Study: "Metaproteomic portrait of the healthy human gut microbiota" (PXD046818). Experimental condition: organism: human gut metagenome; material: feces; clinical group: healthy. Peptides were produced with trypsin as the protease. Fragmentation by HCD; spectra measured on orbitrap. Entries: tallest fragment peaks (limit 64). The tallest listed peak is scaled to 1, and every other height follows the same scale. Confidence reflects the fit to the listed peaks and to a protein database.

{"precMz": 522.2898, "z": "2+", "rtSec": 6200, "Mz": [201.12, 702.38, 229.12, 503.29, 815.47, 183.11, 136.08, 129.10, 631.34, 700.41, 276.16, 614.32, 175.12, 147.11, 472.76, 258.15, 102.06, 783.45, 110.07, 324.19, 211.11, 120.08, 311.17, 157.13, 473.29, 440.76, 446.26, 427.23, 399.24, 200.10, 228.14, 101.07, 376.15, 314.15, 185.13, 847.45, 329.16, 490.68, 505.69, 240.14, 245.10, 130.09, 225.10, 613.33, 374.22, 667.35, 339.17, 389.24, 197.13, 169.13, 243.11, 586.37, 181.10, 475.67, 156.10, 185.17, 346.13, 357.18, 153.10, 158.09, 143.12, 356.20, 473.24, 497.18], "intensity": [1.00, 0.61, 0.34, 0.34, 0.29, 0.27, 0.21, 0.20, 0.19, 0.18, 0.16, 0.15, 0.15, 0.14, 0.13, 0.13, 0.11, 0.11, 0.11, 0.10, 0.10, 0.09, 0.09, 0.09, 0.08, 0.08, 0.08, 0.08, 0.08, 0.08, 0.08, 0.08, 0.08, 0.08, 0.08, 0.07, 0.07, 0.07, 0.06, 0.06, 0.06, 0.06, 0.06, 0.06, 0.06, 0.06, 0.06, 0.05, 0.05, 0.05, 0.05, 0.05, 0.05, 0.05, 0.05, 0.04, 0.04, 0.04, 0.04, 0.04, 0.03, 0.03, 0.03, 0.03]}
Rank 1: EVIAQGGIEK
Estimated confidence: 0.99
Other possibilities: n/a
Elemental formula: C45H78N12O16 | Calculated mass: 1042.5659 Da | Mass error: -0.8 ppm | Backbone bonds with an ion: 8 of 9 | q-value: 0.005
Marked peaks: 147.11 = y1 | 276.16 = y2 | 389.24 = y3 | 446.26 = y4 | 503.29 = y5 | 631.34 = y6 | 702.38 = y7 | 815.47 = y8 | 229.12 = b2 | 129.10 = y1-H2O | 130.09 = y1-NH3 | 258.15 = y2-H2O | 613.33 = y6-H2O | 614.32 = y6-NH3 | 211.11 = b2-H2O | 324.19 = b3-H2O | 102.06 = a1 | 201.12 = a2 | 157.13 = internal IA-CO | 185.13 = internal IA | 200.10 = internal AQ | 228.14 = internal GGI | 243.11 = internal QGG | 314.15 = internal AQGG | 356.20 = internal QGGI | 357.18 = internal GGIE | 101.07 = immonium Q